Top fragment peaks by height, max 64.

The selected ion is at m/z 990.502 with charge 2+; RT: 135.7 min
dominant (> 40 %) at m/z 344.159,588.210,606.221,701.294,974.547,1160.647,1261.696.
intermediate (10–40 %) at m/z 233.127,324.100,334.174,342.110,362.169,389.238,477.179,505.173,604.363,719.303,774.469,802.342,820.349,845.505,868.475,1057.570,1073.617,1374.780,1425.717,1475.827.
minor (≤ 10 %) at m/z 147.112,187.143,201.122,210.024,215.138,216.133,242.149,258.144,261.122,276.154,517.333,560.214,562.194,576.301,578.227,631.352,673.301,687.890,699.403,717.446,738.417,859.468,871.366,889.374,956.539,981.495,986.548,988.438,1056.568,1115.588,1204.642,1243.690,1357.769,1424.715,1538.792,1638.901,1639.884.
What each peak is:
y1: 147.112
y2: 276.154
y3: 389.238
y4: 517.333
y5: 604.363
y6: 717.446
y7: 774.469
y8: 845.505
y9: 974.547
y10: 1073.617
y11: 1160.647
y12: 1261.696
y12^2: 631.352
y13: 1374.780
y13^2: 687.890
y14: 1475.827
y14^2: 738.417
y15: 1638.901
y16^2: 868.475
b3: 342.110
b4: 505.173
b5: 606.221
b6: 719.303
b7: 820.349
y2-18: 258.144
y9-18: 956.539
y12-18: 1243.690
y16-18^2: 859.468
b3-18: 324.100
b5-18: 588.210
b6-18: 701.294
b7-18: 802.342
b8-18: 889.374
b9-18: 988.438
a4: 477.179
a5: 578.227
parent-18^2: 981.495
internal-TL-28: 187.143
internal-IS: 201.122
internal-TL: 215.138
internal-SK: 216.133
internal-PY-28: 233.127
internal-AGI: 242.149
internal-PY: 261.122
internal-TPY-18: 344.159
internal-TPY: 362.169
internal-PYTLT: 576.301
Putative peptide: C(pyrocam)TPYTLTSVEAGISKLEK
Confidence: moderate, 75%
Other candidates: none

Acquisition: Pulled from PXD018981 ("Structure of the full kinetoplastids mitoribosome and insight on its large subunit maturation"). Organisms in this study: Leishmania tarentolae and Trypanosoma cruzi cruzi. Proteins were subjected to digestion with trypsin. The mass spectrometer used for acquisition was Q Exactive.